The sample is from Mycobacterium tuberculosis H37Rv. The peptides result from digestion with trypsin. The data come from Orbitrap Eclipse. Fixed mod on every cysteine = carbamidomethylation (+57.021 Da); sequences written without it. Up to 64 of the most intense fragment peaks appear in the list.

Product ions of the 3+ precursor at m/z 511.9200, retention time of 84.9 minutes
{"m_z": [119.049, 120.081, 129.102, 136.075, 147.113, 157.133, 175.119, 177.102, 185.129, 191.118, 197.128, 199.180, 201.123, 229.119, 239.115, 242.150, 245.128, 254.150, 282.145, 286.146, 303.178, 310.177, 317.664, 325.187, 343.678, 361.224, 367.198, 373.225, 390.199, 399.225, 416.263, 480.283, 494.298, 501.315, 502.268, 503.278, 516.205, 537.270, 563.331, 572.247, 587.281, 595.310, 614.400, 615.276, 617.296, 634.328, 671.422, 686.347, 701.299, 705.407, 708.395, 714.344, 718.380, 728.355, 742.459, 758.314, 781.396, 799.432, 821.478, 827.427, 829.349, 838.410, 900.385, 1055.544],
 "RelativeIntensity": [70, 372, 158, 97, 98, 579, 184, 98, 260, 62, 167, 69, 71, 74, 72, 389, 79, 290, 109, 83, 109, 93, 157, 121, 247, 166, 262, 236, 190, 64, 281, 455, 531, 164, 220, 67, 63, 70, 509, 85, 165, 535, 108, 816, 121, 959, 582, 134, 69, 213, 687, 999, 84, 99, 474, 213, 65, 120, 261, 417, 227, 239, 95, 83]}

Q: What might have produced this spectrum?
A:
1. THDFAEGAAAFLQR - 99%

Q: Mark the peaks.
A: imm(F) 120.081 | y1 175.119 | b2 239.115 | y2 303.178 | y3 416.263 | y4 563.331 | b5 572.247 | y6 705.407 | b7 758.314 | b8 829.349 | b9 900.385

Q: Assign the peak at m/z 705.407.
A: The peak at m/z 705.407 is y6: the last 6 residues (AAFLQR), charge 1+.